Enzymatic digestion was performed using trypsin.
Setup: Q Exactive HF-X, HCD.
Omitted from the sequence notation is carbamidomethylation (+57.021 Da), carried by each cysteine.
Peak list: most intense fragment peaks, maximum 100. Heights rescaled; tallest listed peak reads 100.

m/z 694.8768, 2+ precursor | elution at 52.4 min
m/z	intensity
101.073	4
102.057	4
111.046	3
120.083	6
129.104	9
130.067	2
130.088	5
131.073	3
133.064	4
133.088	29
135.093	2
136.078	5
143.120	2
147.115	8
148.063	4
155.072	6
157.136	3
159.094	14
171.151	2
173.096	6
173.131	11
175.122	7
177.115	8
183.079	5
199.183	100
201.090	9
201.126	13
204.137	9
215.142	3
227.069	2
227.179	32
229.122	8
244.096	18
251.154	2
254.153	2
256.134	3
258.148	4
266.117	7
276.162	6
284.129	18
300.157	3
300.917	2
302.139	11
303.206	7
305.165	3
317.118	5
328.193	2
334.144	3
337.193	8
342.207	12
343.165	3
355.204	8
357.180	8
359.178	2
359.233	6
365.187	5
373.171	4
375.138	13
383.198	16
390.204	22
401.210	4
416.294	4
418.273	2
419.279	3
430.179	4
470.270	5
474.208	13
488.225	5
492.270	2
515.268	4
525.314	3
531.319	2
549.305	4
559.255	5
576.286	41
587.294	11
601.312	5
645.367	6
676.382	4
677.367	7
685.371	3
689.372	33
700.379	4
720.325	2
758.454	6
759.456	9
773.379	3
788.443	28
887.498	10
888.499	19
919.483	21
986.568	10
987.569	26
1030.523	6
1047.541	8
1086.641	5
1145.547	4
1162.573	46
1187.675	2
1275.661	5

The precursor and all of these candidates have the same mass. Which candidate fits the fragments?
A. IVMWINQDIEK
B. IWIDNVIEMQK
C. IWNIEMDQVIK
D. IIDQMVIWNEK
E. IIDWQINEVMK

Choice D (IIDQMVIWNEK).

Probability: 99%
What each peak is:
101.07 immonium Q
102.06 immonium E
129.10 y1-H2O
130.09 y1-NH3
147.12 y1
159.09 immonium W
199.18 a2
201.13 int. ID-CO
227.18 b2
229.12 int. ID
244.10 int. DQ
258.15 y2-H2O
276.16 y2
342.21 b3
357.18 int. IDQ
359.18 int. QMV
375.14 int. DQM
390.20 y3
430.18 int. WNE
470.27 b4
474.21 int. DQMV
488.23 int. IDQM
515.27 y8-H2O^2
559.26 y4-NH3
576.29 y4
601.31 b5
689.37 y5
700.38 b6
788.44 y6
919.48 y7
1030.52 y8-NH3
1047.54 y8
1145.55 y9-NH3
1162.57 y9
1275.66 y10